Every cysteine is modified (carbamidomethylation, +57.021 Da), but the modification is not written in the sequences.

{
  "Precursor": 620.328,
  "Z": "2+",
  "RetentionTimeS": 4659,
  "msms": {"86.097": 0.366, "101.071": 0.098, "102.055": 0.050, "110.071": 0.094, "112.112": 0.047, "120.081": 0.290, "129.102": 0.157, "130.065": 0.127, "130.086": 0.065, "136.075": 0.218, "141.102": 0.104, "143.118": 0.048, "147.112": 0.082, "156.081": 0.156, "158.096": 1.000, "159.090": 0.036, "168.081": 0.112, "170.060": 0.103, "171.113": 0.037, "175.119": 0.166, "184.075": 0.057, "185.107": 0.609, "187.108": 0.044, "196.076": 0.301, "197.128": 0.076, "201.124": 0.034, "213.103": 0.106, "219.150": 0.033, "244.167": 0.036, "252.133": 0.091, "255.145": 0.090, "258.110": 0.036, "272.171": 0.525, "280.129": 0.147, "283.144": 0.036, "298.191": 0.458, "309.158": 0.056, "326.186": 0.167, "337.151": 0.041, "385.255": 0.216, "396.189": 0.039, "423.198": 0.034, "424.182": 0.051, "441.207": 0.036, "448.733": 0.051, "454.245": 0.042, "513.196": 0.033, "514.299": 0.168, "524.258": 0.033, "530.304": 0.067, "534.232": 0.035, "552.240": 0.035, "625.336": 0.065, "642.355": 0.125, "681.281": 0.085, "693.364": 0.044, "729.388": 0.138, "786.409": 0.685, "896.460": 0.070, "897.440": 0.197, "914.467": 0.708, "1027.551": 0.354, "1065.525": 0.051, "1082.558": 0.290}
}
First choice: (+26)-WLQGSQELPR (favoured)
Peak assignments: [(914.467, "y8"), (786.409, "y7"), (185.107, "a1"), (272.171, "y2"), (298.191, "a2"), (86.097, "immonium L/I"), (1027.551, "y9"), (385.255, "y3"), (897.440, "y8-NH3"), (514.299, "y4"), (326.186, "b2"), (175.119, "y1"), (729.388, "y6"), (642.355, "y5"), (213.103, "b1"), (101.071, "immonium Q"), (255.145, "y2-NH3"), (896.460, "y8-H2O"), (625.336, "y5-NH3"), (448.733, "y8-H2O++"), (1065.525, "b9"), (102.055, "immonium E"), (454.245, "b3"), (159.090, "immonium W"), (258.110, "internal-QE")]

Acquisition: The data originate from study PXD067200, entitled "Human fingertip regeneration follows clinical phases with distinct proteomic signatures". This sample is of Homo sapiens origin. Sample details: material: wound fluid; clinical group: fingertip amputation wound; treatment: silicone finger cap. The peptides result from digestion with trypsin. Data were collected on Q Exactive HF.